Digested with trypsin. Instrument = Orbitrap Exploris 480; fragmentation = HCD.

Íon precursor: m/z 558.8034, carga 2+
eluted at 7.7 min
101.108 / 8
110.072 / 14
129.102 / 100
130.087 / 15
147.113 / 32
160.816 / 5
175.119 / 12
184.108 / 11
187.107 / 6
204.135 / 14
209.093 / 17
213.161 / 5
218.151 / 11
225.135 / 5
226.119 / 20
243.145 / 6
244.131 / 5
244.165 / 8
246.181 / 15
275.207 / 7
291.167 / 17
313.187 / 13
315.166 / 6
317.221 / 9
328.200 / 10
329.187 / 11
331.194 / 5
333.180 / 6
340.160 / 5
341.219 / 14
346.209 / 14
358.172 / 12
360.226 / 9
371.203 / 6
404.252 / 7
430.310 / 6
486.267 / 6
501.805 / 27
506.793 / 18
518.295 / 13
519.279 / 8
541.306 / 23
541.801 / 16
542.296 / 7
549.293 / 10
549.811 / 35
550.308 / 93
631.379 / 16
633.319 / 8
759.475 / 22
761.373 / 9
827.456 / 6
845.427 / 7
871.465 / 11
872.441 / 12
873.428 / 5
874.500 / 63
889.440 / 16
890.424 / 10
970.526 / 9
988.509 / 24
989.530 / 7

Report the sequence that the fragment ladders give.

The precursor at m/z 558.8034, charge 2+, has a neutral mass of 1115.592 Da.

Series: y; read from: C-terminus; start: water plus a proton (19.018):
y1 147.113: +128.095 = K
y2 204.135: +57.022 = G
y3 291.167: +87.032 = S
y5 519.279: +228.112 = possibly D + L/I, or E + V, or M + P (order not shown)
y6 633.319: +114.040 = N
y7 761.373: +128.054 = Q
y8 889.440: +128.067 = Q
y9 988.509: +99.069 = V
Step from the final y ion to the whole peptide (MH+): 128.09 = K

These singly charged ions give only part of the sequence: KVQQN{228.112}SGK.

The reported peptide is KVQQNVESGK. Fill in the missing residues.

VE weighs 228.111, for the gap of 228.112.
Calculated mass 1115.593 Da; observed 1115.592 Da.

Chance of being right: 0.99
Peaks accounted for: 101.11 a1; 129.10 y1-H2O; 130.09 y1-NH3; 147.11 y1; 187.11 y2-NH3; 204.14 y2; 291.17 y3; 519.28 y5; 633.32 y6; 761.37 y7; 889.44 y8; 988.51 y9